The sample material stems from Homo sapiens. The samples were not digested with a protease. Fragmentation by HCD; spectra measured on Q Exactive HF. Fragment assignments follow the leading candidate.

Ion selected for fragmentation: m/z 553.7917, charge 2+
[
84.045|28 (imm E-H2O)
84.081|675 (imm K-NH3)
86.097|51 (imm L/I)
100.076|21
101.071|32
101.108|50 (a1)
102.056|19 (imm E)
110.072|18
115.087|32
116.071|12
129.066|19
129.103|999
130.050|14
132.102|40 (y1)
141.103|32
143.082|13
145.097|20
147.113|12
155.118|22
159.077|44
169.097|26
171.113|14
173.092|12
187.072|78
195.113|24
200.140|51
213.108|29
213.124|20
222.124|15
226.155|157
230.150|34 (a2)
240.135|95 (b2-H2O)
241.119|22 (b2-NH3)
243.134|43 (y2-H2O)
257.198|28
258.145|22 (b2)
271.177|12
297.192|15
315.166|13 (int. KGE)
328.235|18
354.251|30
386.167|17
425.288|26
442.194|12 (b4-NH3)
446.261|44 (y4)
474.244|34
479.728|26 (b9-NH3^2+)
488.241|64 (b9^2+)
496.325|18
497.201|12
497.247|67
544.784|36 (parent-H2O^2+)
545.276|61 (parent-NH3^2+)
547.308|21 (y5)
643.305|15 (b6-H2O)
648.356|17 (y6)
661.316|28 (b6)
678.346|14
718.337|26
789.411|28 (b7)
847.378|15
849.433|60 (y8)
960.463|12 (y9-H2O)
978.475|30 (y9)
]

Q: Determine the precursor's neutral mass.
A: Neutral mass = 2 × (m/z − 1.00728) = 1105.569 Da.

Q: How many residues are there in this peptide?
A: Residues: 10.

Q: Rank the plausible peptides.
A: KESNTTKGEL
How sure: 0.99

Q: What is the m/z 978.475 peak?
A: The peak at m/z 978.475 is assigned to y9, which represents the last 9 residues (ESNTTKGEL), charge 1+.

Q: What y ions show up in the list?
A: y1, y4, y5, y6, y8 and y9.

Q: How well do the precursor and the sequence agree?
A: The error is +6.6 ppm, given a calculated m/z of 553.7880.